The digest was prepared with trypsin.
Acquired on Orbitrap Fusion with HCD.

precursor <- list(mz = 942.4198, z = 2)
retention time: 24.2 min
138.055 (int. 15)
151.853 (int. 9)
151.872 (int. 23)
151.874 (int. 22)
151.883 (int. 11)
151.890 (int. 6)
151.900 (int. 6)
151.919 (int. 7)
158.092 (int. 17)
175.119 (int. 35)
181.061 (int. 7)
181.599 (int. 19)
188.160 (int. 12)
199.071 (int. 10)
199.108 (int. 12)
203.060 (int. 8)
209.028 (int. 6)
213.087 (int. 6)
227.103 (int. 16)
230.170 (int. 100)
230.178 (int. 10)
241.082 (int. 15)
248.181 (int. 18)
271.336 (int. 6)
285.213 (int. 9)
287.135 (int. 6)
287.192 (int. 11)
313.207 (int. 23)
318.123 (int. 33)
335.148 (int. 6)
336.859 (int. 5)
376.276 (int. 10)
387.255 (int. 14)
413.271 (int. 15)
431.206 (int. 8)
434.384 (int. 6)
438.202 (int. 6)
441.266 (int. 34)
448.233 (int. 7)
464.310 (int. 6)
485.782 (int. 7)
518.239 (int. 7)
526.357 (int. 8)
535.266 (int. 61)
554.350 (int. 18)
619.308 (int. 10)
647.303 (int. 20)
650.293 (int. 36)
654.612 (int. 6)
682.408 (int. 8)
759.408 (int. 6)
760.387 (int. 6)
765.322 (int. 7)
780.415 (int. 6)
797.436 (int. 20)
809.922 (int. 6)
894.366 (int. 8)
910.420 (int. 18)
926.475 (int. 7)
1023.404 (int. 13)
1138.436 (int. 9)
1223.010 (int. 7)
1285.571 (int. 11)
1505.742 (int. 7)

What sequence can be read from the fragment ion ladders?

The precursor sits at m/z 942.4198 with charge 2+, so the neutral mass is 1882.825 Da.

y ions: C-terminus first, starting mass water plus a proton (19.018):
y1 175.119: +156.101 = R
y2 335.148: +160.029 = C(+57.02)
y3 448.233: +113.085 = L/I
y4 535.266: +87.033 = S
y5 650.293: +115.027 = D
y6 765.322: +115.029 = D
y7 894.366: +129.044 = E
y8 1023.404: +129.038 = E
y9 1138.436: +115.032 = D
Going from the last y ion to the whole peptide (MH+): 745.40 = a gap (residues unknown)

The steps fix [745.40]DEEDDSLC[+57.0215]R, where a mass stands for residues that they leave open. Any L could be I.

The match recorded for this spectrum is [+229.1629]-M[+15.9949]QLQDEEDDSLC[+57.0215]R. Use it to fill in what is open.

[+229.1629]-M[+15.9949]QLQ accounts for the 745.40 gap (calc. 745.400).
Total: 1882.824 Da calculated, 1882.825 Da from the precursor.

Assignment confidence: 99%
Ion assignments: 175.119 -> y1; 335.148 -> y2; 448.233 -> y3; 535.266 -> y4; 650.293 -> y5; 765.322 -> y6; 894.366 -> y7; 1023.404 -> y8; 1138.436 -> y9; 158.092 -> y1-NH3; 318.123 -> y2-NH3; 431.206 -> y3-NH3; 518.239 -> y4-NH3; 441.266 -> b2-CH4SO; 554.350 -> b3-CH4SO; 682.408 -> b4-CH4SO; 797.436 -> b5-CH4SO; 926.475 -> b6-CH4SO; 1285.571 -> b9-CH4SO; 910.420 -> prec-CH4SO++; 230.170 -> cleaved tag